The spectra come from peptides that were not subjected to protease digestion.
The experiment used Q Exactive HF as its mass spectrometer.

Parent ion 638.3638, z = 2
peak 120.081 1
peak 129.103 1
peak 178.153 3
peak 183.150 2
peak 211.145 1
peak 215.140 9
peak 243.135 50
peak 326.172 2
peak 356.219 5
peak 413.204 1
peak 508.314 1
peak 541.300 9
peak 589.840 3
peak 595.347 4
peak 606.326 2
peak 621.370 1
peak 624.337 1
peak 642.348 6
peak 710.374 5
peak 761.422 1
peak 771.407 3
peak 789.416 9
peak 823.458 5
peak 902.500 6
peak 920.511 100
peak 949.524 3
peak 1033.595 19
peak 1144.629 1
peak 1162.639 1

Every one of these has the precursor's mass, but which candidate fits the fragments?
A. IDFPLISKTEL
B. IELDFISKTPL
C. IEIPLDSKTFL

C - IEIPLDSKTFL. Match counts for b and y ions: 2 for A, 6 for B and 10 for C.

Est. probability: 0.99
Matched peaks:
120.081 → immonium F
183.150 → int IP-CO
211.145 → int IP
215.140 → a2
243.135 → b2
326.172 → int PLD
356.219 → b3
413.204 → int PLDS
508.314 → y4
541.300 → int PLDSK
595.347 → y5
642.348 → int PLDSKT
710.374 → y6
823.458 → y7
902.500 → y8-H2O
920.511 → y8
1033.595 → y9
1144.629 → b10
1162.639 → y10